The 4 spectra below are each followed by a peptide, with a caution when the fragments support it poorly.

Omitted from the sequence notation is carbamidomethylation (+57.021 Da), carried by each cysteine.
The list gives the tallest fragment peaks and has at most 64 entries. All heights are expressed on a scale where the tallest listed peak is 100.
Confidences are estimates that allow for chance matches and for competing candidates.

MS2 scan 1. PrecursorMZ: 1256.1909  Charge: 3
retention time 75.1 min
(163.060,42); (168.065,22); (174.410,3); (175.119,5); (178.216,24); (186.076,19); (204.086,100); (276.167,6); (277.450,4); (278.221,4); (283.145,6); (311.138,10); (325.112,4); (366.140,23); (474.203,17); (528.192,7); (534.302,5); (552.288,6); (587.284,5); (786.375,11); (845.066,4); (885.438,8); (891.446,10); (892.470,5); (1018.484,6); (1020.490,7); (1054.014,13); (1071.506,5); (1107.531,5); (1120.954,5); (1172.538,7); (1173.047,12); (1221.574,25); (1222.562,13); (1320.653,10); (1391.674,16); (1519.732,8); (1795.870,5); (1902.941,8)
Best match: not identified
Precursor neutral mass: 3765.551 Da

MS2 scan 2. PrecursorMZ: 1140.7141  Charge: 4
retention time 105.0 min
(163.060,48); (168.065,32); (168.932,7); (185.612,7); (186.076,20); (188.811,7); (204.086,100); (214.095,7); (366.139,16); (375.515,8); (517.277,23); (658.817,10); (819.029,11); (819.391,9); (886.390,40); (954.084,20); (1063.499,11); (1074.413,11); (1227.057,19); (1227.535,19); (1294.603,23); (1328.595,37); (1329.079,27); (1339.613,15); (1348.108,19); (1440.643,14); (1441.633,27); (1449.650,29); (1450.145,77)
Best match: no peptide assigned
Precursor neutral mass: 4558.827 Da

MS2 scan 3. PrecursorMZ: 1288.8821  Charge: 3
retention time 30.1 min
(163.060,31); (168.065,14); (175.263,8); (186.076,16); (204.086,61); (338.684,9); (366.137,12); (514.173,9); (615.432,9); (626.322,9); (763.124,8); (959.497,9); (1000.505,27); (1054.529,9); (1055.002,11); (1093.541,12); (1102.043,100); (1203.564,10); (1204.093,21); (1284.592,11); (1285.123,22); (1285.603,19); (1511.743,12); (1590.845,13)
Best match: unassigned
Precursor neutral mass: 3863.624 Da

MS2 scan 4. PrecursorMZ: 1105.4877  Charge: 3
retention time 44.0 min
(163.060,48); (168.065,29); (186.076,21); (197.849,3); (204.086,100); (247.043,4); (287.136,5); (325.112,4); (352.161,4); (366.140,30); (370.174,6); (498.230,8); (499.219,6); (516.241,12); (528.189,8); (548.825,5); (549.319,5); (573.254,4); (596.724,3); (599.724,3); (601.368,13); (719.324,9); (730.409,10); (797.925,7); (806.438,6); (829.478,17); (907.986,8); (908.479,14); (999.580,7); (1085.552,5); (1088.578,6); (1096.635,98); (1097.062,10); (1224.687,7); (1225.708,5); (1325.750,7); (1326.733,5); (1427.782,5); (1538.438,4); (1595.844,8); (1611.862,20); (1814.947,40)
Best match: AN[Glycan:HexNAc2Hex8]TTQPGIVEGGQVLK (90%)
Explained intensity: 75% | Organism: Homo sapiens | Precursor neutral mass: 3313.441 Da
Peak annotations: {"601.368": "y(6)+", "730.409": "y(7)+ +E", "829.478": "y(8)+ +V", "999.580": "y(10)+ +GI", "1096.635": "y(11)+ +P", "548.825": "y(11)++", "1224.687": "y(12)+ +Q", "1325.750": "y(13)+ +T", "287.136": "b(3)+ +ANT", "516.241": "b(5)+ +TQ", "370.174": "b(4)-H2O+", "498.230": "b(5)-H2O+", "499.219": "b(5)-NH3+", "168.065": "HexNAc-2H2O", "186.076": "HexNAc-H2O", "204.086": "HexNAc", "366.140": "HexHexNAc", "528.189": "Hex2HexNAc", "806.438": "Y0++", "907.986": "Y1++", "1611.862": "Y0+", "1814.947": "Y1+"}

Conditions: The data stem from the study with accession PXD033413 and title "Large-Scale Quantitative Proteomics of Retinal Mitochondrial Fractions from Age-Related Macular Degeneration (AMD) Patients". The sample analysed here came from Homo sapiens. The protein sample was treated with trypsin for digestion. Spectra were acquired on Orbitrap Fusion Lumos.